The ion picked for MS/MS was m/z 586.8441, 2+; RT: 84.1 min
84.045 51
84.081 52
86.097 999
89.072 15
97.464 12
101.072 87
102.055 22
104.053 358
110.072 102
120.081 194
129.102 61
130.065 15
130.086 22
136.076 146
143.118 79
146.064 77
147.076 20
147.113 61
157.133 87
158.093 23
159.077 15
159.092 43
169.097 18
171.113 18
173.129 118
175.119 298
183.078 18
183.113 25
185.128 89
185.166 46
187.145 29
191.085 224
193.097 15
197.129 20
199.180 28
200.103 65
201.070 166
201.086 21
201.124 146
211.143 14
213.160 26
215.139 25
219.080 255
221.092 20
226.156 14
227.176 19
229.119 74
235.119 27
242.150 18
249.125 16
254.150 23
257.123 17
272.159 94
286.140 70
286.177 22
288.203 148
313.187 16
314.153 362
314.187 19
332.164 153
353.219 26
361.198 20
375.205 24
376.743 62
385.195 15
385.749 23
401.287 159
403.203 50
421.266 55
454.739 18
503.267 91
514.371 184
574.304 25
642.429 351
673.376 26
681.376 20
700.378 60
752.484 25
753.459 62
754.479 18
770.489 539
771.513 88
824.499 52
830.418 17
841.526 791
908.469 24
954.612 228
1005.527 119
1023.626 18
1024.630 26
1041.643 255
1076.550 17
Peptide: MSLAQQLLLR
Assignment confidence: high
Modifications: none; Calculated monoisotopic mass: 1171.6747 Da; Measured neutral mass: 1171.674 Da; Order not shown by the fragments: none
Assigned peaks:
86.097,L/I immonium
841.526,y_7
770.489,y_6
314.153,b_3-H2O
104.053,M immonium
642.429,y_5
175.119,y_1
219.080,b_2
1041.643,y_9
954.612,y_8
191.085,a_2
514.371,y_4
201.070,b_2-H2O
401.287,y_3
332.164,b_3
288.203,y_2
201.124,internal-SL
173.129,internal-SL-CO
272.159,internal-SLA
185.128,internal-LA
157.133,internal-LA-CO
101.072,Q immonium
200.103,internal-AQ
753.459,y_6-NH3
421.266,y_7++
824.499,y_7-NH3
84.045,Q-NH3 immonium
403.203,b_4
199.180,internal-LL-CO
183.113,internal-SL-H2O
375.205,a_4
254.150,internal-SLA-H2O
158.093,y_1-NH3
385.749,y_6++
227.176,internal-LL
242.150,internal-QL
1023.626,y_9-H2O
257.123,internal-QQ
313.187,internal-LAQ
385.195,b_4-H2O

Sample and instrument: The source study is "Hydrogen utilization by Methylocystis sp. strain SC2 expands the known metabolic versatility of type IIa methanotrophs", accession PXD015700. Material from Methylocystis hydrogenophila was analysed. The study tests whether the type IIa methanotroph Methylocystis sp. strain SC2 can use hydrogen together with methane to raise biomass and protein yield. Cultures were grown at different CH4/O2 ratios with or without added H2, and their proteomes were compared by label-free proteomics. The proteins underwent trypsin digestion. Data were collected on Q Exactive.